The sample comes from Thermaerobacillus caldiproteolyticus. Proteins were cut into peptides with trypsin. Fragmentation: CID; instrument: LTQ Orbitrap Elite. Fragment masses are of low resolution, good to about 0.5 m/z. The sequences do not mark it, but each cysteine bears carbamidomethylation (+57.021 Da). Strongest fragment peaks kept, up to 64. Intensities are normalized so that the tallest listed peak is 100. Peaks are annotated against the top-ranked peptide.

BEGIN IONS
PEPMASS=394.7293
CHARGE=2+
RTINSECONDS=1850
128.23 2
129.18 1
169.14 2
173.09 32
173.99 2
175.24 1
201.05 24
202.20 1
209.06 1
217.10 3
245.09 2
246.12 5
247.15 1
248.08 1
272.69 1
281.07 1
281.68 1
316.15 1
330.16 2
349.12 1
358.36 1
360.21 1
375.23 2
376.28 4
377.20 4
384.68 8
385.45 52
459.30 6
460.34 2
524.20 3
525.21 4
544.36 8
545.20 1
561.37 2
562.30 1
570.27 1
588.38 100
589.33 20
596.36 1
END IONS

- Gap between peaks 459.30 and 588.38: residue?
  The spacing comes out at 129.08. That corresponds to glutamate (E), residue mass 129.04.

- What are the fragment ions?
  246.12 is y2, 459.30 is y4, 588.38 is y5, 201.05 is b2, 330.16 is b3, 525.21 is b5-H2O, 173.09 is a2, 385.45 is precursor-H2O(2+), 460.34 is y4 isotope, 589.33 is y5 isotope

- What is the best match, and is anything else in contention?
    TVEVNVK | 0.95

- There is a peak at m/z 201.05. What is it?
  m/z 201.05, ion b2, the first 2 residues (TV), charge 1+.

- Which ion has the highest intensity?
  Peak at m/z 588.38, assigned y5: the last 5 residues (EVNVK), charge 1+.